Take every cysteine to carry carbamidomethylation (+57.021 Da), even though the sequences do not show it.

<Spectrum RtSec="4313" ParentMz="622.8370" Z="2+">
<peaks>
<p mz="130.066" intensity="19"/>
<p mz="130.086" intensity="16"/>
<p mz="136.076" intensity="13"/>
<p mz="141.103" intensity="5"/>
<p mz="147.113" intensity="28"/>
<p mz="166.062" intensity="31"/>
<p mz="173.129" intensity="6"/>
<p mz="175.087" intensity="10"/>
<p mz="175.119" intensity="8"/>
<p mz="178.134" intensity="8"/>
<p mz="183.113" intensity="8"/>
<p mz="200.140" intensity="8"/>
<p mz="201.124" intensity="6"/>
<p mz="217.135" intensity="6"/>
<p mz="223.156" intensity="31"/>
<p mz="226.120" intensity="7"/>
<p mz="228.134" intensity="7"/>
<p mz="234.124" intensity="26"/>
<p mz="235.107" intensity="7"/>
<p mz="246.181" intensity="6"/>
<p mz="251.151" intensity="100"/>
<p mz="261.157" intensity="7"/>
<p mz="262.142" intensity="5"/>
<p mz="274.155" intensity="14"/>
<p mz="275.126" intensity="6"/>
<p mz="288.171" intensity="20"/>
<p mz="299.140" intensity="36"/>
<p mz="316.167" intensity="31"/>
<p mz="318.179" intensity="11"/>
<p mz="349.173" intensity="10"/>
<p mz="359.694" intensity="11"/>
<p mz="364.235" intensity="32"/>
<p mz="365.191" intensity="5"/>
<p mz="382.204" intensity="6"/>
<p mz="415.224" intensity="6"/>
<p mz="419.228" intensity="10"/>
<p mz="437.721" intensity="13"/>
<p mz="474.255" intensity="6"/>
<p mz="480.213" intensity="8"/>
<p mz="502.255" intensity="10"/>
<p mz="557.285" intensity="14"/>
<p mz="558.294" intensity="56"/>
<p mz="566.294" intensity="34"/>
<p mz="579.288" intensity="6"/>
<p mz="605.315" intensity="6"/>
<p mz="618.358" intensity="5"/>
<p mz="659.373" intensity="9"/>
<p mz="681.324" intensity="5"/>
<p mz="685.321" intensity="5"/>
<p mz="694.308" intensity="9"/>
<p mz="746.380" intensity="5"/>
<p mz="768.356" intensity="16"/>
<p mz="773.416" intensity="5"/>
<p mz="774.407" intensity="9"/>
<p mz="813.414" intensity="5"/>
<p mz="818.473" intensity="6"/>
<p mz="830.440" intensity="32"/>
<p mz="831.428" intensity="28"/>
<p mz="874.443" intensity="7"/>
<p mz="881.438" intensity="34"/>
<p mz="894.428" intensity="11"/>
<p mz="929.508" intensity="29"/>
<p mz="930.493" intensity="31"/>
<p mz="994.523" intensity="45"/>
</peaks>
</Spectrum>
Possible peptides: {"LHLLSDFTGNK": 0.99}
Elemental formula: C56H89N15O17
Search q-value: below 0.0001
Neutral mass: 1243.659 Da
Residues the ladder does not order: L1-H2
Peak identities: 147.113 is y(1) | 261.157 is y(2) | 318.179 is y(3) | 419.228 is y(4) | 566.294 is y(5) | 681.324 is y(6) | 768.356 is y(7) | 881.438 is y(8) | 994.523 is y(9) | 251.151 is b(2) | 364.235 is b(3) | 130.086 is y(1)-NH3 | 557.285 is y(10)-H2O++ | 223.156 is a(2)
Another precursor seems to contribute: LNHHPFQVSIDVMSDK/3 at m/z 622.98, with 228.134 is b(2) | 262.142 is y(2) | 349.173 is y(3) | 365.191 is b(3) | 480.213 is y(4) | 502.255 is b(4) | 694.308 is y(6) | 746.380 is b(6) | 894.428 is y(8)

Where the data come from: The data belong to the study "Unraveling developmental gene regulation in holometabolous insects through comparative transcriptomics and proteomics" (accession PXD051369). Derived from Bombyx mori. The peptides result from digestion with trypsin. Note that the data were acquired on Orbitrap Exploris 480 with HCD fragmentation.